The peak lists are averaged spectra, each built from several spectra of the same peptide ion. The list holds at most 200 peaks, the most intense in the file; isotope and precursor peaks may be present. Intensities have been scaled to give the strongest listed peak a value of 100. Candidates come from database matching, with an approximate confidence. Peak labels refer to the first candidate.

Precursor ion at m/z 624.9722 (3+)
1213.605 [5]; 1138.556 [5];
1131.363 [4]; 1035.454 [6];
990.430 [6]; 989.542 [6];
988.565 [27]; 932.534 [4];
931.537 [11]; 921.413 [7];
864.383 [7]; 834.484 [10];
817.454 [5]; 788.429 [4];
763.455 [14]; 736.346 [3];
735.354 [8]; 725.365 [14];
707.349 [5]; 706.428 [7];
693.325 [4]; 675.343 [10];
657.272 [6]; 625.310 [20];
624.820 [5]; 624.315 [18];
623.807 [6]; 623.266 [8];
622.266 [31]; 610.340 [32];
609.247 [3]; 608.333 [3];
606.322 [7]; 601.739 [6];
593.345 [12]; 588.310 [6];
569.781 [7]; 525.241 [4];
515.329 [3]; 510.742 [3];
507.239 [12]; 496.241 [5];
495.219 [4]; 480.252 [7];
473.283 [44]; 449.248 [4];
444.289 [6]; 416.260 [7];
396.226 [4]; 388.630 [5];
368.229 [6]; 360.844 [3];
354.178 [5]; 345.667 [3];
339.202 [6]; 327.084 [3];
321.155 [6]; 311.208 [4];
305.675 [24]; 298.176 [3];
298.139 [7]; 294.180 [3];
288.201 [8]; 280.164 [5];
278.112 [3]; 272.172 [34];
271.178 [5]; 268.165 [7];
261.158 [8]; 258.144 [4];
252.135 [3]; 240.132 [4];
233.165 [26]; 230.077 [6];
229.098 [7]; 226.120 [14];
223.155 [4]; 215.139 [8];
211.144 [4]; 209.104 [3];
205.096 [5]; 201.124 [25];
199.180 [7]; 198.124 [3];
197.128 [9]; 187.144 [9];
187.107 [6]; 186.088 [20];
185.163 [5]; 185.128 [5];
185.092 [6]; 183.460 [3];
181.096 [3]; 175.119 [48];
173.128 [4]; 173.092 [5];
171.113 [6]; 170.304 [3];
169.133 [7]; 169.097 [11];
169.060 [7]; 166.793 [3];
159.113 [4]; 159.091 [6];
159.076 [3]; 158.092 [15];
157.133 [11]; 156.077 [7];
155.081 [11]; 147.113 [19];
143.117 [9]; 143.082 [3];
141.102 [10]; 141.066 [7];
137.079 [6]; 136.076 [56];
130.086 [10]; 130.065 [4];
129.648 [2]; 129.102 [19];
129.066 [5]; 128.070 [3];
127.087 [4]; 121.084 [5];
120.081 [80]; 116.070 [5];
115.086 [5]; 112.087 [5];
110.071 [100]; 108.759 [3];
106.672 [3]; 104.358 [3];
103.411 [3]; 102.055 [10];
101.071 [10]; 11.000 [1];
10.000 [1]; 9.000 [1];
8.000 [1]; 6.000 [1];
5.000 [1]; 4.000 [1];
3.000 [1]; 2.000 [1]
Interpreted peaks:
- immonium E, 102.06
- immonium H, 110.07
- immonium R-NH3, 112.09
- y1-NH3, 158.09
- y1, 175.12
- int GGA, 186.09
- a2, 229.10
- y2-NH3, 271.18
- y2, 288.20
- y6(2+), 305.68
- y7-H2O(2+), 354.18
- y4, 416.26
- y5, 473.28
- int HDIE, 495.22
- b4, 507.24
- y11(2+), 569.78
- y6, 610.34
- b5, 622.27
- b5+i, 623.27
- y7-H2O, 707.35
- y7, 725.37
- b6, 735.35
- b6+i, 736.35
- b7, 864.38
- b8, 921.41
- b9, 1035.45
- y11, 1138.56
Rank 1: C(+39.99)LLHDIEGNLDHGGAIR
Confidence: 0.99
Alternative assignments: none in contention
Mods: cyclised carbamidomethylation on C1 | Calculated mass: 1871.8948 Da | Explained intensity: 34% | Bonds covered: 12 of 16

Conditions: The origin of the sample is Escherichia coli. Dissociation method: HCD.